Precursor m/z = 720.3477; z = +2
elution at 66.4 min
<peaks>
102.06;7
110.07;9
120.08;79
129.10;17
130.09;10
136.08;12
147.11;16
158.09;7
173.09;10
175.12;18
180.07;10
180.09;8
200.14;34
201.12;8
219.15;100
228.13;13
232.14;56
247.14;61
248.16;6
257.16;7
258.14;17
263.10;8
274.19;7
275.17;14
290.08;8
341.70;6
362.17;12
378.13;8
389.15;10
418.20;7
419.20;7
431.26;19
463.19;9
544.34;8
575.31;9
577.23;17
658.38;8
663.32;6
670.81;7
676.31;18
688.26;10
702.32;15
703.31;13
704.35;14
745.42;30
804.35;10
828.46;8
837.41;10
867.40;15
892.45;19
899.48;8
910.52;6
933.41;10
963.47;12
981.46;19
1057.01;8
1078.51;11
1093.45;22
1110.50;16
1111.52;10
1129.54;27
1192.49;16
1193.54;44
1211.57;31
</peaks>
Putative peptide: VFDDAM[+15.9949]SNLGVQK, 99%
Modified residues: oxidation on M6
Chemical formula: C61H98N16O22S
Matched intensity: 53%
Bond coverage: 10 of 12
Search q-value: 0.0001
Precursor neutral mass: 1438.681 Da
What each peak is: a2 219.15 | imm(F) 120.08 | b2 247.14 | y11 1193.54 | int(NL-CO) 200.14 | y7 745.42 | y11-CH4SO 1129.54 | y4 431.26 | y8 892.45 | y1-H2O 129.10 | y2-NH3 258.14 | y1 147.11 | y2 275.17 | int(NL) 228.13 | b3 362.17 | y10 1078.51 | y1-NH3 130.09 | y8-CH4SO 828.46 | y6 658.38 | int(FDD) 378.13 | y5 544.34 | int(FD) 263.10 | y2-H2O 257.16 | y12^2 670.81

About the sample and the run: The enzyme used for digestion was trypsin. Precursors were fragmented using HCD.